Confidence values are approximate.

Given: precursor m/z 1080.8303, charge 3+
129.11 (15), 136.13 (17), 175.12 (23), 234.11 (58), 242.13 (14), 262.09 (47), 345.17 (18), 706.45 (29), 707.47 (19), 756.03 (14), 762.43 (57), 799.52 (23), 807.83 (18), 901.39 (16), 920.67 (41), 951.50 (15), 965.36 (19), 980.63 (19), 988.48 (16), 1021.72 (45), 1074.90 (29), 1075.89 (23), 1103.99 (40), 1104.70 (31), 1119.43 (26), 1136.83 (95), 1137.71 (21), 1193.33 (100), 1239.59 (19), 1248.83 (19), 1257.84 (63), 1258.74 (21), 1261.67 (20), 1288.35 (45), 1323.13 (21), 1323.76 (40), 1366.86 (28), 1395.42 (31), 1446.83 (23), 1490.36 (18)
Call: NFSCGSMELDDSDLESLRQSSETPQPVLR
Estimated confidence: 90%
Mass error: -0.6 ppm
Explained intensity: 56%
Bonds covered: 13 of 28
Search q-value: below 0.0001
Order taken from the database: N1-F2, S12-D13, L14-E15, L17-L28
Peak annotations: 175.12 -> y1 | 756.03 -> y13(2+) | 799.52 -> y14(2+) | 920.67 -> y16(2+) | 1021.72 -> y18(2+) | 1136.83 -> y20(2+) | 1193.33 -> y21(2+) | 1257.84 -> y22(2+) | 1323.13 -> y23(2+) | 1366.86 -> y24(2+) | 1395.42 -> y25(2+) | 1446.83 -> y26(2+) | 1490.36 -> y27(2+) | 262.09 -> b2 | 1248.83 -> y22-H2O(2+) | 951.50 -> b9-H2O | 234.11 -> a2 | 1074.90 -> precursor-H2O(3+)

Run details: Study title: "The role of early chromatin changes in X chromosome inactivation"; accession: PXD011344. Sample origin: Mus musculus. Experimental condition: strain: TX1072 female embryonic stem cell line or derived clone; material: embryonic stem cell nuclear extract; extract: anti-FLAG immunoprecipitation, on-bead digest. The protease used was trypsin. Mass spectrometer: Orbitrap Fusion. Fragmentation method: HCD. MS2 resolution: low (0.5 m/z tolerance).